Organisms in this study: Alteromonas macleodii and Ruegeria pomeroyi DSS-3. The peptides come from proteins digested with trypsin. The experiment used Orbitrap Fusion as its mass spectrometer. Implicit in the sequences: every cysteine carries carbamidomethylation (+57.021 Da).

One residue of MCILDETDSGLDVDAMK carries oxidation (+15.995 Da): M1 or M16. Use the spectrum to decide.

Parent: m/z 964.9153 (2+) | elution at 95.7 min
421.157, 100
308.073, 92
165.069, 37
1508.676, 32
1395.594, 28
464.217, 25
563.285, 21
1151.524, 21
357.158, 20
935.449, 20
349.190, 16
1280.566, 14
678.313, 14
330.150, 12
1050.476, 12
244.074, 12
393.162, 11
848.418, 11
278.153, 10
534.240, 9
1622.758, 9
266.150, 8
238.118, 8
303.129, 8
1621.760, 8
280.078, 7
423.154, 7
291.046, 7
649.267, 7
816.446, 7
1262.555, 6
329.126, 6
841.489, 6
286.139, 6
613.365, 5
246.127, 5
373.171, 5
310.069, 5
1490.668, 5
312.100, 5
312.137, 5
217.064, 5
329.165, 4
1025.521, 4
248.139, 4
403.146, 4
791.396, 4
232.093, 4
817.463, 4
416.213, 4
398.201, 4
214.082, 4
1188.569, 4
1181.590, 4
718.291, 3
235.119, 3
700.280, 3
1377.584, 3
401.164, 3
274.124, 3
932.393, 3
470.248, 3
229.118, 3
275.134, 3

The modification must be on M1, not on M16, to fit b2 at 308.073, b3 at 421.157 and y14 at 1508.676. The modification is located at M1, i.e. M[+15.9949]CILDETDSGLDVDAMK.

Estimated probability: 99%
Marked peaks:
229.118,internal-LD
244.074,b2-CH4SO
246.127,internal-CI-CO
274.124,internal-CI
278.153,y2
280.078,a2
286.139,internal-GLD
308.073,b2
349.190,y3
357.158,b3-CH4SO
373.171,internal-DSGL
393.162,a3
401.164,internal-DVDA
403.146,b3-H2O
421.157,b3
464.217,y4
534.240,b4
563.285,y5
649.267,b5
678.313,y6
791.396,y7
848.418,y8
935.449,y9
1050.476,y10
1151.524,y11
1262.555,y12-H2O
1280.566,y12
1377.584,y13-H2O
1395.594,y13
1490.668,y14-H2O
1508.676,y14
1621.760,y15
1622.758,y15 M+1
Probably co-isolated: SSGALVGLYQDGKTEMAPHMPTSEAALK, charge 3, m/z 963.81; its peaks: b3 232.093, b4 303.129, b5 416.213, y8 816.446, y11 1181.590